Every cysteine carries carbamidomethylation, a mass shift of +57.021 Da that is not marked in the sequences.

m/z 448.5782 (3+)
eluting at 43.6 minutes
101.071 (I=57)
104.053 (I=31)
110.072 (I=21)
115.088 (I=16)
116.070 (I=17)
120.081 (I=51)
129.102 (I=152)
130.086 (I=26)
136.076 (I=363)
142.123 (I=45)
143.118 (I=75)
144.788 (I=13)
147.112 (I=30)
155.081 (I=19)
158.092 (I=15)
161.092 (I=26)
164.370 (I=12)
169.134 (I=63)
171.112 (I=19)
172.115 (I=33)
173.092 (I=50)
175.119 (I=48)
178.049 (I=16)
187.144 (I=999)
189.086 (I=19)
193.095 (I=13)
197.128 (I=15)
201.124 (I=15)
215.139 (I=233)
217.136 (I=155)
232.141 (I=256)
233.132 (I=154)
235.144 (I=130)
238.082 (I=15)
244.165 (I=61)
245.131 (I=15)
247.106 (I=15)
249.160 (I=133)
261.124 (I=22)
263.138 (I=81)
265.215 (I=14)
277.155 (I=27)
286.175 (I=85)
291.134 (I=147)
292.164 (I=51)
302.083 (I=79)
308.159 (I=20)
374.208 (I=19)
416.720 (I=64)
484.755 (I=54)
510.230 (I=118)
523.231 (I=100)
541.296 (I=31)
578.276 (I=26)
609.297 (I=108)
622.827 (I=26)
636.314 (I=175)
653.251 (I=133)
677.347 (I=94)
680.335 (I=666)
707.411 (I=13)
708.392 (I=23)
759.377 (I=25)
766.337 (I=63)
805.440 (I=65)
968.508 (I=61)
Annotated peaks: y1-H2O 129.102; y1-NH3 130.086; Imm-Y 136.076; y1 147.112; a2 235.144; b2-H2O 245.131; b2 263.138; y8++ 484.755; y9++ 541.296; y5 578.276; y10++ 622.827; y6 677.347; y7 805.440; y8 968.508
Rank 1: VYIYKVENTSK
P(correct): 99%
Other contenders: n/a
Modifications: none
Monoisotopic mass: 1342.7133 Da
Mass error: -0.4 ppm
Bond coverage: 7 of 10
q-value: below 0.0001
Observed mass: 1342.713 Da

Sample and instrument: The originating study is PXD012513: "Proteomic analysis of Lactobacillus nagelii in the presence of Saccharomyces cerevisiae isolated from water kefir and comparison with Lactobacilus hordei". Label-free proteomics of water kefir lactic acid bacteria (Lactobacillus nagelii and Lactobacillus hordei) grown alone or in co-culture with Saccharomyces cerevisiae, to predict metabolic exchange between bacteria and yeast. Cultures were grown in water kefir medium for 10 h in triplicate; this dataset holds a single-culture L. hordei run. Conditions of this sample: organism: Liquorilactobacillus hordei; strain: TMW 1.1822; material: whole culture cells; treatment: none (single culture); time: 10 hour; medium: water kefir medium. Protease: trypsin. For these measurements the instrument was Q Exactive HF and fragmentation was done by HCD.